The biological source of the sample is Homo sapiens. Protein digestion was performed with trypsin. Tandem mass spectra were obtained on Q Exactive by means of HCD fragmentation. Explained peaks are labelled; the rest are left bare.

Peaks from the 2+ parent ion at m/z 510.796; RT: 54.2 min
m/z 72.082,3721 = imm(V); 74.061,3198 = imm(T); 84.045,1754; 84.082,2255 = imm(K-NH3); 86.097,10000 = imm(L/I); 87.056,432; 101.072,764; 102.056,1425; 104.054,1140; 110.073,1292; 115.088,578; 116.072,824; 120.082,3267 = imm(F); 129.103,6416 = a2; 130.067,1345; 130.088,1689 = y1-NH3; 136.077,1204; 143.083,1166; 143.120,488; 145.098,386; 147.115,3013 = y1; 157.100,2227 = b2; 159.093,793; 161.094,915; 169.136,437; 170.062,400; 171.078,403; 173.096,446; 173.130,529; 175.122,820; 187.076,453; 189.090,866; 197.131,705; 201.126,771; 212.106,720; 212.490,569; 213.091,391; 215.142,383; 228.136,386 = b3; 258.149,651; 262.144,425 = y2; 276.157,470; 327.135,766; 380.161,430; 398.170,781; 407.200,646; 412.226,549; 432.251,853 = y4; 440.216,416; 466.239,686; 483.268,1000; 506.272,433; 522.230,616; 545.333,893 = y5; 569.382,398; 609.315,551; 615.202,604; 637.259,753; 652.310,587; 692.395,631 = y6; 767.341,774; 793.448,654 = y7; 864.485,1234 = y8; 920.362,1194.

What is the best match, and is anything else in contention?
GVATFIGLDK
Match probability: 0.99

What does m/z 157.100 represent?
The annotation at m/z 157.100 is b2, which stands for the first 2 residues (GV), charge 1+.

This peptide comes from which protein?
Structural maintenance of chromosomes protein 4 (SMC4, Q9NTJ3), residues 664 to 673.